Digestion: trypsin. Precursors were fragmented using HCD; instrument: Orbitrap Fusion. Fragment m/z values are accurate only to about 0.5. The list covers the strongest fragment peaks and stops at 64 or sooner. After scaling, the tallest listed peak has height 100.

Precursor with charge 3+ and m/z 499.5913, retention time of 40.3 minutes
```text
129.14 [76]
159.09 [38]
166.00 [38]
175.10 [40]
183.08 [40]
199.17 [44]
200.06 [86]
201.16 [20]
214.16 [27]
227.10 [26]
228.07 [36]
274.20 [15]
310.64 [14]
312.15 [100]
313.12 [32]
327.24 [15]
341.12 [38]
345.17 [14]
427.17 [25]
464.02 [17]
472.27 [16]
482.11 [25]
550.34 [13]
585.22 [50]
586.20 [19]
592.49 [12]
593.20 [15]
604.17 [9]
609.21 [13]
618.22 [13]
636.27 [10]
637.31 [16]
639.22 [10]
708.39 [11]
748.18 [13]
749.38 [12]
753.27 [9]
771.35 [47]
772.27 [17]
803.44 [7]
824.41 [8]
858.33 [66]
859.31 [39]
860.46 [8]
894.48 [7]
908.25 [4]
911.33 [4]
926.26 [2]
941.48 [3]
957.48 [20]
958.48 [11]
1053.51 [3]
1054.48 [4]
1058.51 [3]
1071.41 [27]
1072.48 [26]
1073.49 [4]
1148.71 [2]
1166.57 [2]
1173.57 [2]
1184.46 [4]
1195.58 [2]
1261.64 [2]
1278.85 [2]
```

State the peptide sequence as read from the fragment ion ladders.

Precursor m/z 499.5913 at 3+ works out to 1495.752 Da neutral mass.

The y-ion series, read from the C-terminus, with a start of 19.018 (water plus a proton):
y1 175.10: +156.08 = R
y2 312.15: +137.05 = H
y3 427.17: +115.02 = D
y5 585.22: +158.05 = a gap that fits A + S, or G + T (order open)
y6 771.35: +186.13 = W
y7 858.33: +86.98 = S
y8 957.48: +99.15 = V
y9 1071.41: +113.93 = N
y10 1184.46: +113.05 = L/I
MH+ - last y ion: 312.30 = a mass that would fit R + R

Reading the b ions from the N-terminus, with a proton (1.007) as the start:
b2 200.06: +199.05 = a gap that fits A + K/Q (order open)
b ion 639.22: +439.16 = residues not identified by this step

Joining the ladders at b 200.06 and y 1184.46: 113.25 = L/I

What the steps support is <gap 199.05>LLNVSW<gap 158.05>DHR; they leave the rest open. L stands for leucine or isoleucine, which have the same mass.

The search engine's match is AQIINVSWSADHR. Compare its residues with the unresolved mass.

AQ accounts for the 199.05 gap (calc. 199.096).
SA accounts for the 158.05 gap (calc. 158.069).
The peptide's calculated mass is 1495.753 Da.

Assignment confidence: very strong, 99%
Explained peaks:
m/z 159.09: Imm-W
m/z 175.10: y1
m/z 183.08: b2-NH3
m/z 200.06: b2
m/z 312.15: y2
m/z 427.17: y3
m/z 585.22: y5
m/z 586.20: y5 isotope
m/z 593.20: b11 2+ or y10 2+
m/z 639.22: b6
m/z 708.39: b7-H2O
m/z 753.27: y6-H2O
m/z 771.35: y6
m/z 772.27: y6 isotope
m/z 858.33: y7
m/z 859.31: y7 isotope
m/z 894.48: b8-H2O
m/z 957.48: y8
m/z 958.48: y8 isotope
m/z 1054.48: y9-NH3
m/z 1071.41: y9
m/z 1166.57: y10-H2O
m/z 1184.46: y10